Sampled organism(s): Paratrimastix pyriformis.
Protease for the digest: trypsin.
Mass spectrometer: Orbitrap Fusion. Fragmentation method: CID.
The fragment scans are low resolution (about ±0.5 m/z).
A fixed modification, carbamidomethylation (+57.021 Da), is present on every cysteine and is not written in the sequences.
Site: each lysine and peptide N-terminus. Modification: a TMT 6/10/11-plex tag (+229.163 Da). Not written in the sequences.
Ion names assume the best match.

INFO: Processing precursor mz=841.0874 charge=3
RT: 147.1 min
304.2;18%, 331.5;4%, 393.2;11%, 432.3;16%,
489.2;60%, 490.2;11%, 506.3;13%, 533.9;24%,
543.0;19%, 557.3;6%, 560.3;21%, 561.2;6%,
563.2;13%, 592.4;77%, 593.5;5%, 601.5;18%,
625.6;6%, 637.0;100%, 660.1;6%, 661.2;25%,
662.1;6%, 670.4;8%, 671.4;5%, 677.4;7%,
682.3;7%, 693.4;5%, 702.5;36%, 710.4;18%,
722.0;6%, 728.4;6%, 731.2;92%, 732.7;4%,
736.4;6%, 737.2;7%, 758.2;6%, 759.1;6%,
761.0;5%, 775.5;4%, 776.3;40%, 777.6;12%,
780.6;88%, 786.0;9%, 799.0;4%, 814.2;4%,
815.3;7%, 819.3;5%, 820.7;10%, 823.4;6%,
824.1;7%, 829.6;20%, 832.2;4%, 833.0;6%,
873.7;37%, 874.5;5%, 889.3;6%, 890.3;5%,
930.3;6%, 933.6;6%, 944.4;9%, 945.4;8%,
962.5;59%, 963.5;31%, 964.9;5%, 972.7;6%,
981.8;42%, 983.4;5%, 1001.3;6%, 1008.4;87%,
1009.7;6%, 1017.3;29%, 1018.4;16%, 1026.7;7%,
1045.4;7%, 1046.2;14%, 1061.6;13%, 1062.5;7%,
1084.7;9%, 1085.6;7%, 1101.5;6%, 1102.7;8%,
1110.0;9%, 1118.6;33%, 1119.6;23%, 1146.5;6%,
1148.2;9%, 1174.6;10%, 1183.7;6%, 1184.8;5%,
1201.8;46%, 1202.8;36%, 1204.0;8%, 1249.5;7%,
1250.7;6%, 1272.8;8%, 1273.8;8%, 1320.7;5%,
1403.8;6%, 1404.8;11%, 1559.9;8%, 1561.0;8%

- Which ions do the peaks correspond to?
  304.2 y2, 432.3 y3, 489.2 y4, 560.3 y5, 776.3 y7, 962.5 y8, 1061.6 y9, 1118.6 y10, 1249.5 y11, 625.6 y11++, 1320.7 y12, 710.4 y13++, 761.0 y14++, 557.3 b3, 670.4 b4, 393.2 b5++, 1102.7 b8, 1201.8 b9, 601.5 b9++, 1272.8 b10, 637.0 b10++, 1403.8 b11, 702.5 b11++, 731.2 b12++, 1559.9 b13, 780.6 b13++, 873.7 b14++, 981.8 b16++, 1017.3 b17++, 1110.0 b19++, 944.4 y8-H2O, 1084.7 b8-H2O, 1183.7 b9-H2O, 661.2 y6 or y12++, 490.2 y4 13C, 561.2 y5 13C, 963.5 y8 13C, 1062.5 y9 13C, 1085.6 b8-H2O 13C, 1119.6 y10 13C, 1184.8 b9-H2O 13C, 1202.8 b9 13C, 1250.7 y11 13C, 1273.8 b10 13C, 1561.0 b13 13C

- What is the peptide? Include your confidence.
  DLVIDDTTVAMGVWDTAGQER
Confidence: firm

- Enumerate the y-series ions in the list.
  y2, y3, y4, y5, y7, y8, y9, y10, y11, y12, y13 and y14.